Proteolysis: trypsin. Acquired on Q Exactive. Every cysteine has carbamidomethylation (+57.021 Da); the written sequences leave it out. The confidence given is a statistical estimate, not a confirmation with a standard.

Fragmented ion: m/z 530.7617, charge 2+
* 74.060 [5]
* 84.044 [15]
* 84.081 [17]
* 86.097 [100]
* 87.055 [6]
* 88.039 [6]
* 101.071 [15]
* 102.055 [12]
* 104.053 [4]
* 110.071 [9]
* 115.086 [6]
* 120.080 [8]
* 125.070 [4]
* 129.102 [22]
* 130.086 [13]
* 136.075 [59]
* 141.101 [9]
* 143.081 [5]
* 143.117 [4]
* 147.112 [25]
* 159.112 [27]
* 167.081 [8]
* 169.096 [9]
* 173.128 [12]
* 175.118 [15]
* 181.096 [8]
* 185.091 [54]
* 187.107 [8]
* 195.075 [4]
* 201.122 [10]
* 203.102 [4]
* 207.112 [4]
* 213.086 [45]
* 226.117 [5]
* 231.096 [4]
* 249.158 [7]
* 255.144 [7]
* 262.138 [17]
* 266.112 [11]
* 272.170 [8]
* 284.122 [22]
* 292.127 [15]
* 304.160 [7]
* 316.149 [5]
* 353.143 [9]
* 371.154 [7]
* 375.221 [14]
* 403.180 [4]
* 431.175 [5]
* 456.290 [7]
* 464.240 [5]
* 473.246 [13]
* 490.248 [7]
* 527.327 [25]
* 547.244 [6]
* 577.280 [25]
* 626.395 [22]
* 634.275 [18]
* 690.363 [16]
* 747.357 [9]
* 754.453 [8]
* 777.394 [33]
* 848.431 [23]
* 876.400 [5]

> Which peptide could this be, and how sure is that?
1. DPASLSDLDK, probability 99%

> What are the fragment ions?
84.081 (imm(K-NH3)); 86.097 (imm(L/I)); 88.039 (a1); 129.102 (y1-H2O); 130.086 (y1-NH3); 141.101 (internal PA-CO); 147.112 (y1); 169.096 (internal PA); 173.128 (internal SL-CO); 185.091 (a2); 195.075 (b2-H2O); 201.122 (internal SL); 213.086 (b2); 262.138 (y2); 266.112 (b3-H2O); 284.122 (b3); 316.149 (internal LSD); 353.143 (b4-H2O); 371.154 (b4); 375.221 (y3); 403.180 (internal SLSD); 431.175 (internal SDLD); 464.240 (y9-H2O(2+)); 473.246 (y9(2+)); 490.248 (y4); 577.280 (y5); 690.363 (y6); 777.394 (y7); 848.431 (y8)
Likely interfering peptide: SVTEQGLELSNEER, 3+, precursor 530.93. Ions: 175.118 (y1); 187.107 (b2); 304.160 (y2); 547.244 (y4); 634.275 (y5); 747.357 (y6); 876.400 (y7)